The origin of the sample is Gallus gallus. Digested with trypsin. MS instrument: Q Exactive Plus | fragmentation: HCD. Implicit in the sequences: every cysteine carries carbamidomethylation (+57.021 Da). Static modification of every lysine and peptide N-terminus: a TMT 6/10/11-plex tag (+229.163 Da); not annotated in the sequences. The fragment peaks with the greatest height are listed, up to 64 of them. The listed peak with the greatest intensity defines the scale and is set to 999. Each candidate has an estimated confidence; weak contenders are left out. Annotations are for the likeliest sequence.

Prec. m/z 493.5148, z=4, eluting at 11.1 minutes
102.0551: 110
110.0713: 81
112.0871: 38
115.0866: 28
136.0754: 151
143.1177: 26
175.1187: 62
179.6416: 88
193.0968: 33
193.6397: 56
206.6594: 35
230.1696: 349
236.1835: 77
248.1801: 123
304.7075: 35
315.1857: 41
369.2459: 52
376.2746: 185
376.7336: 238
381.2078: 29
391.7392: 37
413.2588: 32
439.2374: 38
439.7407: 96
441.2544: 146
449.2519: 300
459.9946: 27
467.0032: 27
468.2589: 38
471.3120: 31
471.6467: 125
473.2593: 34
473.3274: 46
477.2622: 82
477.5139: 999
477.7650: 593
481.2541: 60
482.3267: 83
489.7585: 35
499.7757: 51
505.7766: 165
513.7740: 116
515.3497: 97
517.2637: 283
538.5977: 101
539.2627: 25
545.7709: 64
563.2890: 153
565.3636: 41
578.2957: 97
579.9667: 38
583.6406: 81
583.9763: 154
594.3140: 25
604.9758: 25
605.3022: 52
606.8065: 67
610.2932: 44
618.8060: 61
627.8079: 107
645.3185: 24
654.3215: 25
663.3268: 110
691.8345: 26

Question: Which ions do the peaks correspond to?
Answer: y(1)+ +K = 376.27, y(4)++ +GYR = 376.73, y(5)++ +E = 441.25, y(6)++ +E = 505.78, y(7)++ +D = 563.29, y(8)++ +E = 627.81, y(9)++ +A = 663.33, b(1)++ +R = 193.64, b(6)++ = 481.25, b(7)++ +E = 545.77, b(8)++ +E = 610.29, y(2)-NH3+ = 515.35, y(8)-H2O++ = 618.81, y(9)-H2O++ = 654.32, b(2)-NH3+ = 482.33, b(3)-NH3++ = 315.19, precursor-CH4SO++++ = 477.51, imm. E = 102.06, imm. R-NH3 = 112.09, imm. Y = 136.08, cleaved tag = 230.17, precursor-CH4SO++++ 13C = 477.77

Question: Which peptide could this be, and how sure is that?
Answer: RLM[Oxidation]AEDEEGYRK
Match confidence: very high
Lower-ranked matches: none

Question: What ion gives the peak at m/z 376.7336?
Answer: m/z 376.7336, ion y(4)++, the last 4 residues (GYRK), charge 2+.

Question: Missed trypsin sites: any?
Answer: The count is 2, after R1 and R11.

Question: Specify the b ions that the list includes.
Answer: b1, b6, b7 and b8.

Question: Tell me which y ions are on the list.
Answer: y1, y4, y5, y6, y7, y8 and y9.